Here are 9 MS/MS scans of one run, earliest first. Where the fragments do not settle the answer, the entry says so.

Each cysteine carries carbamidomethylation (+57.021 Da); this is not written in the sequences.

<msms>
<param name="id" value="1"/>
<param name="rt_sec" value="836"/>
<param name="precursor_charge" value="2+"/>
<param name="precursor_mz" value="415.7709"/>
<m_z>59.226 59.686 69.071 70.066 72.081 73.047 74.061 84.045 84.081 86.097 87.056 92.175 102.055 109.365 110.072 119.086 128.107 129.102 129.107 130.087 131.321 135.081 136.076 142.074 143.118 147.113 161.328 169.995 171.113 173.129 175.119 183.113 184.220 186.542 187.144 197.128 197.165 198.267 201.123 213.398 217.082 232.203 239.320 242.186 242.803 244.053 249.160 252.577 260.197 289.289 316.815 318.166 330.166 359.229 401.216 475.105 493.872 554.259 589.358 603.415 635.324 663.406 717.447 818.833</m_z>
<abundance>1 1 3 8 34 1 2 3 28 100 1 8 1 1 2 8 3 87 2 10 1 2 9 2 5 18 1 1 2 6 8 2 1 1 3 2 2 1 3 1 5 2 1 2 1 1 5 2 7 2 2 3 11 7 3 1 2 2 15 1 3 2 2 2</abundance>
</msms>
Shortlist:
1. LKSELIK (confidence 0.55)
Annotation:
Imm-E-H2O	84.045
Imm-K-NH3	84.081
Imm-L/I	86.097
Imm-E	102.055
y1-H2O	129.102
y1-NH3	130.087
y1	147.113
b2	242.186
y2	260.197
int SEL	330.166
y6++	359.229
y5	589.358
y6	717.447

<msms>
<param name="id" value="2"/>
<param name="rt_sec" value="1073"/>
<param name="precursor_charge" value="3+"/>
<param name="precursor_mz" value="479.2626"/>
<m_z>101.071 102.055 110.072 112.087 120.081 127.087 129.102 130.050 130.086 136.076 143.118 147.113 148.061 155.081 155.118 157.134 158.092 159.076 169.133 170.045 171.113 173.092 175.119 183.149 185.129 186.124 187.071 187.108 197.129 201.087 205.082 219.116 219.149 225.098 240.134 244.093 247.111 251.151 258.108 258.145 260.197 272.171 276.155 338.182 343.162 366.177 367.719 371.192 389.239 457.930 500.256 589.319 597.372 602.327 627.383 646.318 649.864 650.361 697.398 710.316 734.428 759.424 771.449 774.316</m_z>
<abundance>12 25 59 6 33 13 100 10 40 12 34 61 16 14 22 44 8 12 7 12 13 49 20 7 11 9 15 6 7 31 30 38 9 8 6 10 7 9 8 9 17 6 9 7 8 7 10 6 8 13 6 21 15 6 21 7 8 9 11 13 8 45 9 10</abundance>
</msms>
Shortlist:
1. M(ox)VNEVLHSHLLK (confidence 0.90)
Theoretical neutral mass: 1434.7653 Da; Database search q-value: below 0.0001
Annotation:
Imm-E	102.055
Imm-H	110.072
y1-H2O	129.102
y1-NH3	130.086
y1	147.113
a2	219.116
b2	247.111
y2	260.197
int LHS	338.182
int VNE	343.162
y6++	367.719
prec-CH4SO+++	457.930
y5	597.372
y6	734.428

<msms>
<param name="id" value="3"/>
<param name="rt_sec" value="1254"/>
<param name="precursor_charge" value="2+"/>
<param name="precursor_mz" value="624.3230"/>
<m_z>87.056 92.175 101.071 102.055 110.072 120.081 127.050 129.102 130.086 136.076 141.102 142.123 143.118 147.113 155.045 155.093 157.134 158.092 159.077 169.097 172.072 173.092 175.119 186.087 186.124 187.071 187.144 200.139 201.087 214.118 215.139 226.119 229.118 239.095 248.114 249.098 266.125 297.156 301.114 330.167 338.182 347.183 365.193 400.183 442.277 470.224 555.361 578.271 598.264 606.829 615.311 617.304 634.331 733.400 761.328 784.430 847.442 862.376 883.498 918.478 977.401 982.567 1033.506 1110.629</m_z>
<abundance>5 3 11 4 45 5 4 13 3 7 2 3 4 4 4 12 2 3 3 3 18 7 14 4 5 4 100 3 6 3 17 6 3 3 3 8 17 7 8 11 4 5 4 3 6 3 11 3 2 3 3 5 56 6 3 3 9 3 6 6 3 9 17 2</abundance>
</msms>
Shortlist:
1. TIDANVPAQYR (confidence 0.99)
Theoretical neutral mass: 1246.6306 Da; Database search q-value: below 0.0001
Annotation:
Imm-N	87.056
Imm-Q	101.071
Imm-Y	136.076
int PA-CO	141.102
y1-NH3	158.092
int DA-CO	159.077
int PA	169.097
y1	175.119
int AN	186.087
int NV-CO	186.124
int DA	187.071
a2	187.144
int NV	214.118
b2	215.139
int ID	229.118
int PAQ	297.156
int DAN	301.114
b3	330.167
y2	338.182
int DANV	400.183
prec-H2O++	615.311
y5-NH3	617.304
y5	634.331
y6	733.400
y7	847.442
y8	918.478
y9	1033.506
Likely also present: HQVVNDLPLGR, charge 2, m/z 624.35; its peaks: b2 266.125, b3 365.193, y4 442.277, y5 555.361, y7 784.430, y8 883.498, y9 982.567, y10 1110.629

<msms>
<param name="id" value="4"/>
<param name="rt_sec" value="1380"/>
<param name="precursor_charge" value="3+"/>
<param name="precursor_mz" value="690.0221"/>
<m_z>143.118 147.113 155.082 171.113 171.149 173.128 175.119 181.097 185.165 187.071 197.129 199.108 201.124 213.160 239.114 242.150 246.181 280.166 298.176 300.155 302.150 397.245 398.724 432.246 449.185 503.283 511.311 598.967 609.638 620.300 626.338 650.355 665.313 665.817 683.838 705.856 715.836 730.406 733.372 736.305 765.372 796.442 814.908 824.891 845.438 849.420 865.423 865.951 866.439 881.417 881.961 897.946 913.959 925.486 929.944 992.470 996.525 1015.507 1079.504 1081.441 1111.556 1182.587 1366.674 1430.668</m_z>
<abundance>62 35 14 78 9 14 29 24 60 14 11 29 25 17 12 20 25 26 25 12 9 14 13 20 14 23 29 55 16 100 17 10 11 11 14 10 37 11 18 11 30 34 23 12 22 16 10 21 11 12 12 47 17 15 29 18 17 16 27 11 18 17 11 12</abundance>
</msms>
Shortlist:
1. GLAPTVVTM(ox)ADAEGLDAHKR (confidence 0.99)
Theoretical neutral mass: 2067.0419 Da; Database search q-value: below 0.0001
Annotation:
a2	143.118
b2	171.113
y1	175.119
b3	242.150
int PTV-H2O	280.166
int PTV	298.176
int EGL	300.155
int PTVV	397.245
y7++	398.724
y4	511.311
y17+++	609.638
y5	626.338
y12++	665.313
y12++ 13C	665.817
y13-CH4SO++	683.838
y13++	715.836
y14-CH4SO++	733.372
y14++	765.372
y7	796.442
y15++	814.908
y16++	865.423
y17-CH4SO++	881.961
y17++	913.959
y8	925.486
y9	996.525
y10	1111.556
y11	1182.587
y13-CH4SO	1366.674
y13	1430.668

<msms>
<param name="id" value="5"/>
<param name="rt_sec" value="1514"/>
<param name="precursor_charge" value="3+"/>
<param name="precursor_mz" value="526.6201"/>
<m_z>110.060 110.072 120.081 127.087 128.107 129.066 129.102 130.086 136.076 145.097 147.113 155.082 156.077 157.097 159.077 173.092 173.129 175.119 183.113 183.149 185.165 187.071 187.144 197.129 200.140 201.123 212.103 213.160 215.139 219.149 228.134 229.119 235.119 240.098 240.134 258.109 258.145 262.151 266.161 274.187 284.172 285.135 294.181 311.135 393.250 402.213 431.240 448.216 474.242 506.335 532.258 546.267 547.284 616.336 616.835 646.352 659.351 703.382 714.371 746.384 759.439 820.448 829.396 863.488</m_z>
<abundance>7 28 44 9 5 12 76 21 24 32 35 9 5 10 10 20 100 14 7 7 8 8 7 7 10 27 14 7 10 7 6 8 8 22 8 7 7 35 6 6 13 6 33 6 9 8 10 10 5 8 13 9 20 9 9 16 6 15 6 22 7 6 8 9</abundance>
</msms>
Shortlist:
1. ATGVEEKEEVLVFK (confidence 0.90)
Theoretical neutral mass: 1576.8348 Da; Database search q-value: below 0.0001
Annotation:
Imm-F	120.081
y1-H2O	129.102
y1-NH3	130.086
a2	145.097
y1	147.113
b2-H2O	155.082
b2	173.092
y3++	197.129
b3-H2O	212.103
int TGV-H2O	240.134
int TGV	258.145
y2	294.181
y3	393.250
y4	506.335
y10-H2O++	616.336
y10-H2O++ 13C	616.835
y12++	703.382
y7	863.488
Likely also present: SIEQADSVSIDFHK, charge 3, m/z 525.93; its peaks: b2 201.123, y2 284.172, y3 431.240, y4 546.267, y5 659.351, y6 746.384

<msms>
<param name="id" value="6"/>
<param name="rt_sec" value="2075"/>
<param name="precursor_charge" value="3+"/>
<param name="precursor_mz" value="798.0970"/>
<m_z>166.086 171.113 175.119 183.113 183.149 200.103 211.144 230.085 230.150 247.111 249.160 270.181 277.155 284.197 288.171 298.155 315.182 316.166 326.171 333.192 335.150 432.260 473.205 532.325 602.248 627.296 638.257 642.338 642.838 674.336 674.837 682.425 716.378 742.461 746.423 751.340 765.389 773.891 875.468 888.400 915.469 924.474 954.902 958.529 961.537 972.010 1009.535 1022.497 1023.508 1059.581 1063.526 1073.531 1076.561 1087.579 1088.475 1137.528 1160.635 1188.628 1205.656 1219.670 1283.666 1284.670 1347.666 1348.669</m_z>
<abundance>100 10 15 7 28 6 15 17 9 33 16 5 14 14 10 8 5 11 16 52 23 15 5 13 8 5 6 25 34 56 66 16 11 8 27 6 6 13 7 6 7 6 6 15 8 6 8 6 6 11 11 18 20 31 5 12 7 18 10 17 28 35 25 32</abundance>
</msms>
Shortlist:
1. IYVRPLSEETKDDVTTIVWK (confidence 0.99)
Theoretical neutral mass: 2391.2686 Da; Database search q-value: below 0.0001
Annotation:
a2	249.160
b2	277.155
y2-H2O	315.182
y2-NH3	316.166
y2	333.192
y3	432.260
b4	532.325
b12++	716.378
b6	742.461
b13++	773.891
b16-H2O++	915.469
b16++	924.474
b8	958.529
y8	961.537
b17-H2O++	972.010
a9	1059.581
y9	1076.561
b9	1087.579
a10	1160.635
b10	1188.628
Likely also present: GLIAQCTADEELAEHLSTDCR, charge 3, m/z 797.03; its peaks: b2 171.113, y1 175.119, b3 284.197, y2 335.150, y5 638.257, y6 751.340, y7 888.400, y9 1088.475

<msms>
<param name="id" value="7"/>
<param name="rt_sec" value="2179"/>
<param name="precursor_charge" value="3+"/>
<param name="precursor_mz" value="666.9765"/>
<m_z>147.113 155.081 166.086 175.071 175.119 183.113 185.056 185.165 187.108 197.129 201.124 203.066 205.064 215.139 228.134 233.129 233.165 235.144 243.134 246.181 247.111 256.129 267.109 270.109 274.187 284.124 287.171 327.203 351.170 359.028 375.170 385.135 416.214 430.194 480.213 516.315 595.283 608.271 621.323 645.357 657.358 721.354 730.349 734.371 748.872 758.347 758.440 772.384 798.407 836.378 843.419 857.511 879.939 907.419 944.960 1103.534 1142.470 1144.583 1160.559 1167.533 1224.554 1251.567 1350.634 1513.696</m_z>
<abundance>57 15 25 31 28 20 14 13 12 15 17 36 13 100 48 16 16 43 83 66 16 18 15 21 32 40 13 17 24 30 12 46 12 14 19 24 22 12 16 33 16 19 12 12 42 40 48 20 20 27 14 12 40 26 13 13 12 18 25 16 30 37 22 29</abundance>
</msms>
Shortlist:
1. DSVGAVVM(ox)GPYADLQEGM(ox)K (confidence 0.99)
Theoretical neutral mass: 1997.9074 Da; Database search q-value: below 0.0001
Annotation:
y1	147.113
a2	175.071
b2-H2O	185.056
b2	203.066
int VGA	228.134
b3-H2O	284.124
y3-CH4SO	287.171
int VGAV	327.203
y3	351.170
y4-CH4SO	416.214
b5	430.194
y4	480.213
y5	608.271
y6-CH4SO	657.358
y6	721.354
y7-CH4SO	772.384
y7	836.378
y8-CH4SO	843.419
y8	907.419
y10-CH4SO	1103.534
y11-CH4SO	1160.559
y10	1167.533
y11	1224.554

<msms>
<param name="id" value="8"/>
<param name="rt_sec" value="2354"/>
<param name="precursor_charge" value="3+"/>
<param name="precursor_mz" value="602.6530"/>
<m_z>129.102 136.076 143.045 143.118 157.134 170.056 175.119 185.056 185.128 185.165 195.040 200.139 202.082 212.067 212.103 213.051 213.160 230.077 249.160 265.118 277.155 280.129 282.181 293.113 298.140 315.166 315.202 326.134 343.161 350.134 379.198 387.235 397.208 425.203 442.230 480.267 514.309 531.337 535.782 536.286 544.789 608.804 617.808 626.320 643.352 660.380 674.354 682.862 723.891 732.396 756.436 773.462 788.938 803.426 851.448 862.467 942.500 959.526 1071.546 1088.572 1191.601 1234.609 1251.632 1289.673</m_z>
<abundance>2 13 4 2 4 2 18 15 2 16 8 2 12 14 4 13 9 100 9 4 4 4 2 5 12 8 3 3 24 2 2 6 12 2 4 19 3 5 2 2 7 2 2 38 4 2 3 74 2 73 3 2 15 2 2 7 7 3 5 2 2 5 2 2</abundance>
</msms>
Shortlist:
1. DNIVIYEGELESLRR (confidence 0.99)
Theoretical neutral mass: 1804.9319 Da; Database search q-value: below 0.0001
Annotation:
Imm-Y	136.076
y1	175.119
int IV-CO	185.165
a2	202.082
b2-H2O	212.067
b2-NH3	213.051
int IV	213.160
b2	230.077
int IY-CO	249.160
int YE-CO	265.118
int IY	277.155
int YE	293.113
a3	315.166
b3-NH3	326.134
b3	343.161
int YEG	350.134
y6++	387.235
b4-NH3	425.203
b4	442.230
y8++	480.267
y4-NH3	514.309
y4	531.337
y9-H2O++	535.782
y9-H2O++ 13C	536.286
y9++	544.789
y10-NH3++	617.808
y10++	626.320
y5-NH3	643.352
y5	660.380
y11-NH3++	674.354
y11++	682.862
y12++	732.396
y6-NH3	756.436
y6	773.462
y13++	788.938
y8-NH3	942.500
y8	959.526
y9-NH3	1071.546
y9	1088.572
y10-NH3	1234.609
y10	1251.632

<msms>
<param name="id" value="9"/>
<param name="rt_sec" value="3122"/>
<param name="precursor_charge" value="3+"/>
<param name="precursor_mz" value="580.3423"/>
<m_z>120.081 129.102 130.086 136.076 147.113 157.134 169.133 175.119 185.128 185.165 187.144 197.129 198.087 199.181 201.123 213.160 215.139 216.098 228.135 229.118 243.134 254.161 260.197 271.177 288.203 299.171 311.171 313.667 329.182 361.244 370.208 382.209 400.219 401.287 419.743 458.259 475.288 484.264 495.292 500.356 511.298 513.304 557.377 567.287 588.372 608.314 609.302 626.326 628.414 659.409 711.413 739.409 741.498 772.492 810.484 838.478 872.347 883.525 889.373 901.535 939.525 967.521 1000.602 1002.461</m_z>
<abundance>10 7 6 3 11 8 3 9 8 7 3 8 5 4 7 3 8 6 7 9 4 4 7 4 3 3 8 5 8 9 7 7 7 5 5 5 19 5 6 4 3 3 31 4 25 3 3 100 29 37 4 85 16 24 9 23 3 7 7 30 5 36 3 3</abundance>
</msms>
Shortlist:
1. RPVSADLVELALNTIK (confidence 0.99)
Theoretical neutral mass: 1737.9989 Da; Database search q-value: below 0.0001
Annotation:
y1-H2O	129.102
y1-NH3	130.086
y1	147.113
int LA-CO	157.134
int PV-CO	169.133
int LA	185.128
int LV-CO	185.165
int TI-CO	187.144
int PV	197.129
int NT-H2O	198.087
int DL-CO	201.123
int LV	213.160
int TI	215.139
int NT	216.098
int LN	228.135
int DL	229.118
int EL	243.134
b2	254.161
y2	260.197
int ALN	299.171
int LNT-H2O	311.171
b6++	313.667
int LNT	329.182
y3	361.244
b7++	370.208
int ALNT	400.219
b8++	419.743
y4-NH3	458.259
y4	475.288
b9++	484.264
b5	511.298
y5	588.372
b6-H2O	608.314
b6-NH3	609.302
b6	626.326
y6	659.409
a7	711.413
b7	739.409
y7	772.492
a8	810.484
b8	838.478
y8-H2O	883.525
y8	901.535
a9	939.525
b9	967.521
y9	1000.602

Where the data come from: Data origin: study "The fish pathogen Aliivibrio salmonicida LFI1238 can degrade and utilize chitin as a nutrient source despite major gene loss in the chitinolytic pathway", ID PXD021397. The analysed material came from Aliivibrio salmonicida LFI1238. The sample: strain: LFI1238; medium: minimal medium with 1% beta-chitin as sole carbon source; time: mid-exponential phase. Protein digestion was performed with trypsin. These are HCD spectra acquired on Q Exactive.